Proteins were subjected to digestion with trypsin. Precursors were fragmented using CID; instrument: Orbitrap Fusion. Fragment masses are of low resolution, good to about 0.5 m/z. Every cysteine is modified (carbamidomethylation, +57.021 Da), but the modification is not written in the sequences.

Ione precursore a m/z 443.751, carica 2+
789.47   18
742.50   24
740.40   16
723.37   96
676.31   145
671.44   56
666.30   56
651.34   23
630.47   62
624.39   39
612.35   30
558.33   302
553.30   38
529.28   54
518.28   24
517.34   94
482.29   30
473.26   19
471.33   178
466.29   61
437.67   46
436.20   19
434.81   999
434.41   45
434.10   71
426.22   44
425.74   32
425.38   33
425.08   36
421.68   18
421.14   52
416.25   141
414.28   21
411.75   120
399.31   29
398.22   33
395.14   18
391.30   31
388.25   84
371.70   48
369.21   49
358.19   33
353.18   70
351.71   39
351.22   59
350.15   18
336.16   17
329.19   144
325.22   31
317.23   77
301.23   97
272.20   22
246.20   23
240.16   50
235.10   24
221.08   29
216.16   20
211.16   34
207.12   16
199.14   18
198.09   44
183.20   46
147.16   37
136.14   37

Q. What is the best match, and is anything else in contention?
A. GSAISGPVAK (very strong)

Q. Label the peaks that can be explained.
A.
ion	m/z
y1	147.16
b3-H2O	198.09
b3	216.16
a4	301.23
y3	317.23
b4	329.19
a5	388.25
b5-H2O	398.22
y4	414.28
b5	416.25
precursor-H2O(2+)	434.81
y5	471.33
b6	473.26
y6	558.33
b8-H2O	651.34
y7	671.44
b9-NH3	723.37
b9	740.40
y8	742.50

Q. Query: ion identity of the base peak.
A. m/z 434.81 corresponds to precursor-H2O(2+), i.e. the whole peptide after loss of water.

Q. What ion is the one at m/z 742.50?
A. m/z 742.50 corresponds to y8, i.e. the last 8 residues (AISGPVAK), charge 1+.